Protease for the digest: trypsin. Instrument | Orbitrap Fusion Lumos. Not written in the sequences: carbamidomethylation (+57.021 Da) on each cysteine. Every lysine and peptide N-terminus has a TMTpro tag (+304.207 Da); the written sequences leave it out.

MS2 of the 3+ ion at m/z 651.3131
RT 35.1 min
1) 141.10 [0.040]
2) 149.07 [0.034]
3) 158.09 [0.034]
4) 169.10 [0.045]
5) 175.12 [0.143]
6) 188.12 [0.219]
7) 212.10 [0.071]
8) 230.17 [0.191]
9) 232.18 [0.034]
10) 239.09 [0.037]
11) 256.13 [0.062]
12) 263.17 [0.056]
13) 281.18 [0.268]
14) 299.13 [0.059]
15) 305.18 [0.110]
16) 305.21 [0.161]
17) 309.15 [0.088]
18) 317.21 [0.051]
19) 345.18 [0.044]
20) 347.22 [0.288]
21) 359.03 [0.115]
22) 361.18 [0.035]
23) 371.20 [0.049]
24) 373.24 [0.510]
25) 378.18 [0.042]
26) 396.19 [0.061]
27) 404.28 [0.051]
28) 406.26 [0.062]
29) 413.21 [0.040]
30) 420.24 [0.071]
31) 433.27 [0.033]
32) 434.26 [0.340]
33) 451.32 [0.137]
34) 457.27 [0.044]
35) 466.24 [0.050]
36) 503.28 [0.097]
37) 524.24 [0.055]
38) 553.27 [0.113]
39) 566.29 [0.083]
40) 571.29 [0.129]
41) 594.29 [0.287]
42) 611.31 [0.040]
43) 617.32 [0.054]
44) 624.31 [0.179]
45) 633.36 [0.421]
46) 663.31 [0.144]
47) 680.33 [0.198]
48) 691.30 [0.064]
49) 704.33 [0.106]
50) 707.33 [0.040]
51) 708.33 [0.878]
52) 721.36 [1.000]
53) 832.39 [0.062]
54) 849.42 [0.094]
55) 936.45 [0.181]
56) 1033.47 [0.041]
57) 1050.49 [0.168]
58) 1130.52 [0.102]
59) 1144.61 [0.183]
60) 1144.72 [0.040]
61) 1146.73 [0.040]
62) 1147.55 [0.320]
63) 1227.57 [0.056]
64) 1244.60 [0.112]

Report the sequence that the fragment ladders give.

Since the precursor at m/z 651.3131 has charge 3+, its neutral mass is 1950.917 Da.

Starting from water plus a proton (19.018), the y series reads from the C-terminus:
y1 175.12: +156.10 = R
y3 466.24: +291.12 = a gap that may be Q + Y (this step gives no order)
y4 553.27: +87.03 = S
y5 624.31: +71.04 = A
y6 721.36: +97.05 = P
y7 849.42: +128.06 = Q
y8 936.45: +87.03 = S
y9 1050.49: +114.04 = N
y10 1147.55: +97.06 = P
y11 1244.60: +97.05 = P
Final y -> MH+: 707.32 = an open gap

Take a proton (1.007) as the start and read the b series from the N-terminus:
b1 434.26: +433.25 = E with the terminal +304.21
b2 594.29: +160.03 = C(+57.02)
b3 708.33: +114.04 = N

Together the steps give ECNPPNSQPAS(291.12 Da)R, with each open stretch written as its mass.

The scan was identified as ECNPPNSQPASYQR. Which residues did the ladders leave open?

- YQ: calculated 291.122, observed 291.12
The whole peptide comes to 1950.918 Da, against 1950.917 measured.

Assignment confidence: 99%
Peak annotations:
m/z 141.10: internal PA-CO
m/z 158.09: y1-NH3
m/z 169.10: internal PA
m/z 175.12: y1
m/z 212.10: internal NP
m/z 256.13: internal PAS
m/z 299.13: internal PNS
m/z 305.21: tag ion
m/z 309.15: internal NPP
m/z 361.18: y6^2
m/z 396.19: internal PPNS
m/z 406.26: a1
m/z 434.26: b1
m/z 466.24: y3
m/z 524.24: internal PPNSQ
m/z 553.27: y4
m/z 566.29: a2
m/z 594.29: b2
m/z 624.31: y5
m/z 680.33: a3
m/z 691.30: b3-NH3
m/z 704.33: y6-NH3
m/z 708.33: b3
m/z 721.36: y6
m/z 832.39: y7-NH3
m/z 849.42: y7
m/z 936.45: y8
m/z 1033.47: y9-NH3
m/z 1050.49: y9
m/z 1130.52: y10-NH3
m/z 1147.55: y10
m/z 1227.57: y11-NH3
m/z 1244.60: y11